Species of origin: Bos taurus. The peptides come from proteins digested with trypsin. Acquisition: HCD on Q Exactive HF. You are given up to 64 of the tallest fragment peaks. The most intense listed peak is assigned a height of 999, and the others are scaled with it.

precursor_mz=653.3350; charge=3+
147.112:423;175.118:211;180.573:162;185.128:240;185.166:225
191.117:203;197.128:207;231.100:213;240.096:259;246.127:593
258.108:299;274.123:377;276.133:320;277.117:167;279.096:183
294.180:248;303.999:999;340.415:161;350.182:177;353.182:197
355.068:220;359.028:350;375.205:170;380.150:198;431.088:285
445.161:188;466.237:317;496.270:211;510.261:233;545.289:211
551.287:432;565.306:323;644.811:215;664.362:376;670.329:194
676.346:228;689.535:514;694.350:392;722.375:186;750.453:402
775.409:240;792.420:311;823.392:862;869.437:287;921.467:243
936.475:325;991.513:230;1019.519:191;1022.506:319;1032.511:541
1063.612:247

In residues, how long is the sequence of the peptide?
The peptide has 16 residues.

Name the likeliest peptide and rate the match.
HTQVVEELTEQLEQFK (confidence 99%)

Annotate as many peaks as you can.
[(147.112, "y1"), (294.180, "y2"), (466.237, "b4"), (510.261, "b9-H2O++"), (551.287, "y4"), (565.306, "b5"), (664.362, "y5"), (676.346, "b6-H2O"), (694.350, "b6"), (792.420, "y6"), (823.392, "b7"), (921.467, "y7"), (936.475, "b8"), (1019.519, "b9-H2O"), (1022.506, "y8")]

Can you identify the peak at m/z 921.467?
At m/z 921.467: y7, corresponding to the last 7 residues (EQLEQFK), charge 1+.

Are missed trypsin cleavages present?
There are none.

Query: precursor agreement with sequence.
Theory gives m/z 653.3337; the error is then +2.0 ppm.

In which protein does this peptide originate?
Myosin-11 (MYH11, A0A3Q1LWN6), residues 1208 to 1223.